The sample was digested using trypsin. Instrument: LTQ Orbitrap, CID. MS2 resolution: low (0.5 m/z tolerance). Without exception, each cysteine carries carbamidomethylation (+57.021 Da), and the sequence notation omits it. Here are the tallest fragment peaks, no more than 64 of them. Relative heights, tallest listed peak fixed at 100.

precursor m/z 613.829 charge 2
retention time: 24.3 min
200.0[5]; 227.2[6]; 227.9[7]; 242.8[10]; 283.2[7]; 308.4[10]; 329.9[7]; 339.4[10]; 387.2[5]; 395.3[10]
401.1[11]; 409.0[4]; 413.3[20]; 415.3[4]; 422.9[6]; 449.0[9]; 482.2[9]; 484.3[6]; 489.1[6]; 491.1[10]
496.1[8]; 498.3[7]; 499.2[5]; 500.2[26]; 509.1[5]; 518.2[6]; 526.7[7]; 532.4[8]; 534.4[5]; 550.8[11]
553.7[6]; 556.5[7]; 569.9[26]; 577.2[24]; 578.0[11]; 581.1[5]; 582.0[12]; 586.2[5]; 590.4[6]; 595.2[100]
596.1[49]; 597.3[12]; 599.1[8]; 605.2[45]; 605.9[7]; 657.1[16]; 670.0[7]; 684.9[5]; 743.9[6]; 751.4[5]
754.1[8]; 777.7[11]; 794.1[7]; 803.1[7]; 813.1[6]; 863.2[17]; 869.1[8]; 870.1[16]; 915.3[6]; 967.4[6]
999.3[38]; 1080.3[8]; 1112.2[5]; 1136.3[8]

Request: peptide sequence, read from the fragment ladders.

From precursor m/z 613.829 and charge 2+, the neutral mass comes to 1225.643 Da.

Start at 19.018 (water plus a proton) and follow the y series from the C-terminus:
y(n) 422.9: +403.9 = an unread stretch
y(n) 569.9: +147.0 = F
y(n) 813.1: +243.2 = maybe D + K/Q, or E + N, or G + W, or R + S; order not shown
y(n) 870.1: +57.0 = G
y(n) 999.3: +129.2 = E
y(n) 1112.2: +112.9 = L/I
Subtracting the last y ion from MH+: 114.5 = N

b ions read from the N-terminal end; the starting point is a proton (1.007):
b2 227.9: +226.9 = maybe A + R, or K/Q + V, or L/I + N; order not shown
b(n) 657.1: +429.2 = an unread stretch
b(n) 967.4: +310.3 = maybe F + Y, or M(+15.99) + Y; order not shown
b(n) 1080.3: +112.9 = L/I
Between the last b ion and the whole peptide (MH+ - H2O): 128.3 = K/Q

Between the cleavages of b 967.4 and y 422.9, by the precursor mass: 162.6 = Y

Combined: NLEG<243.2>FYL(K/Q). These steps give only the mass of each gap. Leu and Ile weigh the same, so both are written L.

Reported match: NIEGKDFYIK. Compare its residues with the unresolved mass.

The gap of 243.2 is KD, calculated 243.122.
Peptide mass: 1225.634 Da (calculated).

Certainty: firm, 99%
Interpreted peaks: 200.0 (a2); 227.9 (b2); 242.8 (y2-17); 422.9 (y3); 491.1 (y8-18^2); 500.2 (y8^2); 569.9 (y4); 657.1 (b6); 813.1 (y6); 870.1 (y7); 967.4 (b8); 999.3 (y8); 1080.3 (b9); 1112.2 (y9)